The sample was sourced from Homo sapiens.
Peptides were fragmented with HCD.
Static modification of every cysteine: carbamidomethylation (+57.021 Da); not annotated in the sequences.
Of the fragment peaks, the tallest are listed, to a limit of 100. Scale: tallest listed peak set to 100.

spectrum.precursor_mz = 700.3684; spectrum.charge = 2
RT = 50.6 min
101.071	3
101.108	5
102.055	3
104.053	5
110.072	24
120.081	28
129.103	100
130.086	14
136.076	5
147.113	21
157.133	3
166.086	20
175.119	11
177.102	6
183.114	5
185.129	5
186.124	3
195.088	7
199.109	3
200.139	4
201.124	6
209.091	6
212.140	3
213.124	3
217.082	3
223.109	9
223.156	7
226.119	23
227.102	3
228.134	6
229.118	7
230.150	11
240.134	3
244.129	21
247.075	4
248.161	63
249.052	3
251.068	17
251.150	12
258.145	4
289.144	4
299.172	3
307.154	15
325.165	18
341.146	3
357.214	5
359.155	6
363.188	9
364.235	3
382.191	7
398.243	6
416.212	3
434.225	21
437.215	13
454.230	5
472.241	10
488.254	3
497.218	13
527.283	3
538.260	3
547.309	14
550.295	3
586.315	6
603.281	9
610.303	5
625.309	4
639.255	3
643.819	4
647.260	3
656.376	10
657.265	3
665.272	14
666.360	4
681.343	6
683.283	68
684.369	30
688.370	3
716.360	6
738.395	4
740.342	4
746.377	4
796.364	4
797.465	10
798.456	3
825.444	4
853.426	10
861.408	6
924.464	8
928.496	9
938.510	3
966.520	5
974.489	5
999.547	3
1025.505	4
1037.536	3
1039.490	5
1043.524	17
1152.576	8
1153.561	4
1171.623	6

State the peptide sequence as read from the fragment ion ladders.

The neutral mass of the precursor (m/z 700.3684, 2+) is 1398.722 Da.

y series (read from the C-terminus; start 19.018, water plus a proton):
y1 147.113: +128.095 = K
y2 248.161: +101.048 = T
y3 363.188: +115.027 = D
y4 434.225: +71.037 = A
y5 547.309: +113.084 = L/I
y6 684.369: +137.060 = H
y8 928.496: +244.127 = a gap that may be F + P, or L/I + M (this step gives no order)
y9 1043.524: +115.028 = D
y10 1171.623: +128.099 = K
Difference between MH+ and the last y ion: 228.11 = a gap that may be D + L/I, or E + V, or M + P (this step gives no order)

b-ion ladder, read starting at the N-terminus, from a single proton (1.007):
b2 229.118: +228.111 = a gap that may be D + L/I, or E + V, or M + P (this step gives no order)
b3 357.214: +128.096 = K
b4 472.241: +115.027 = D
b5 603.281: +131.040 = M
b6 716.360: +113.079 = L/I
b7 853.426: +137.066 = H
b8 966.520: +113.094 = L/I
b10 1152.576: +186.056 = a gap that may be A + D, or E + G (this step gives no order)
From: last b ion; to: whole peptide (MH+ - H2O); difference: 229.14 = a gap that may be K + T (this step gives no order)

From these steps alone: <gap 228.111>KDMLHLADTK. L is written for L/I.

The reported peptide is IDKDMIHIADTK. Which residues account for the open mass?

The gap of 228.111 is ID, calculated 228.111.
Calculated mass 1398.718 Da; observed 1398.722 Da.

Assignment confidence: 99%
Fragment ions: [(129.103, "y1-H2O"), (248.161, "y2"), (684.369, "y6"), (110.072, "imm(H)"), (147.113, "y1"), (434.225, "y4"), (1043.524, "y9"), (547.309, "y5"), (130.086, "y1-NH3"), (437.215, "int HIAD"), (497.218, "int DMIH"), (230.150, "y2-H2O"), (853.426, "b7"), (472.241, "b4"), (928.496, "y8"), (363.188, "y3"), (603.281, "b5"), (1152.576, "b10"), (229.118, "b2"), (382.191, "int MIH"), (201.124, "a2"), (716.360, "b6"), (586.315, "y10²⁺"), (1171.623, "y10"), (359.155, "int DKD"), (104.053, "imm(M)"), (454.230, "b4-H2O"), (357.214, "b3"), (966.520, "b8"), (101.108, "imm(K)"), (666.360, "y6-H2O"), (1025.505, "y9-H2O"), (643.819, "y11²⁺"), (488.254, "int KDMI"), (416.212, "y4-H2O"), (688.370, "a6"), (364.235, "int IHI"), (938.510, "a8"), (1037.536, "b9")]